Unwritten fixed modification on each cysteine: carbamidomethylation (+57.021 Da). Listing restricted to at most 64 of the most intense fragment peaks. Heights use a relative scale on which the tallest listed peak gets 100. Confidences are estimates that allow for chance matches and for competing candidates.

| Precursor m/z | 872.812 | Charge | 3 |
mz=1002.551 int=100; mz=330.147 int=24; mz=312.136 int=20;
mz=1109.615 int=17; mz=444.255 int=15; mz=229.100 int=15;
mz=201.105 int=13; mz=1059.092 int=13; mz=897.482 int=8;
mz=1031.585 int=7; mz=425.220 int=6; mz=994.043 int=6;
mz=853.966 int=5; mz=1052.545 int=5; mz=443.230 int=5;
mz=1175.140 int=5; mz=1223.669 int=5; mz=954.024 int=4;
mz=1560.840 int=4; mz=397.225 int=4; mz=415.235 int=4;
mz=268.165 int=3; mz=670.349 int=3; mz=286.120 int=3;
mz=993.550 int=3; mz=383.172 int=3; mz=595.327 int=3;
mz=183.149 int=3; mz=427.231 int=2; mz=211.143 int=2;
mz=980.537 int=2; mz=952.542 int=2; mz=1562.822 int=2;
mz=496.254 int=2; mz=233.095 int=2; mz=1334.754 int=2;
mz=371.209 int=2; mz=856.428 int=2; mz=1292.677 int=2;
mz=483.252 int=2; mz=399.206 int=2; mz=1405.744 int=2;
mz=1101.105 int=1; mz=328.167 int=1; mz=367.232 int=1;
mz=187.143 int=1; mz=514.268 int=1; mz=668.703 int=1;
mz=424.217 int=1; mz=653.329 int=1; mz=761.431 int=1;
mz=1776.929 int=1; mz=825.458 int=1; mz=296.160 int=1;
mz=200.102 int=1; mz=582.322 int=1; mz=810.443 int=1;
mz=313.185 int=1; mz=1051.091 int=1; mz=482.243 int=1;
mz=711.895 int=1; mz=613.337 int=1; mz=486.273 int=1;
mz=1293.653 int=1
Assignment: VAPMTLPLSGQVITRPVWPEPTAR
ID confidence: very high
Modified residues: none; Monoisotopic mass: 2615.4258 Da; Intensity explained: 84%; Backbone bonds with an ion: 15 of 23; Source protein: Putative Nitrite oxidoreductase, membrane subunit (NITMOv2_3617, A0A0K2GGP7); Organism: Nitrospira moscoviensis; Residues whose order the peaks leave open: V1-A2, I13-R15, P16-V17, P19-E20, P21-R24
Labelled peaks: 183.15 = internal-LP-CO, 201.11 = internal-PM-CO, 211.14 = internal-LP, 229.10 = internal-PM, 233.10 = internal-MT, 268.17 = b3, 312.14 = internal-PMT-H2O, 330.15 = internal-PMT, 371.21 = a4, 399.21 = b4, 427.23 = y4-NH3, 443.23 = internal-PMTL, 444.26 = y4, 482.24 = b5-H2O, 483.25 = internal-PLSGQ, 582.32 = internal-PLSGQV, 595.33 = b6-H2O, 613.34 = b6, 653.33 = y6-NH3, 670.35 = y6, 711.90 = y12^2, 761.43 = y13^2, 825.46 = y14^2, 853.97 = y15^2, 856.43 = y7, 897.48 = y16^2, 954.02 = y17^2, 993.55 = y18-H2O^2, 994.04 = y18-NH3^2, 1002.55 = y18^2, 1052.55 = y9, 1059.09 = y19^2, 1101.11 = y20-NH3^2, 1109.62 = y20^2, 1175.14 = y21^2, 1223.67 = y22^2, 1292.68 = y11-NH3, 1405.74 = y12-NH3, 1776.93 = y16-NH3

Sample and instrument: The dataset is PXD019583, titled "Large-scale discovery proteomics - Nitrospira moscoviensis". The sample under study is from Nitrospira moscoviensis. Experimental condition: run type: fraction series; strain: M-1; genome: NZ_CP011801.1; material: cells; medium: NOB mineral salts medium with nitrite; setting: membrane bioreactor, steady state; extract: soluble protein fraction, high pH reversed-phase fractionated; fraction: high pH fraction 8. Peptides were generated by digestion with trypsin. Acquired on Q Exactive.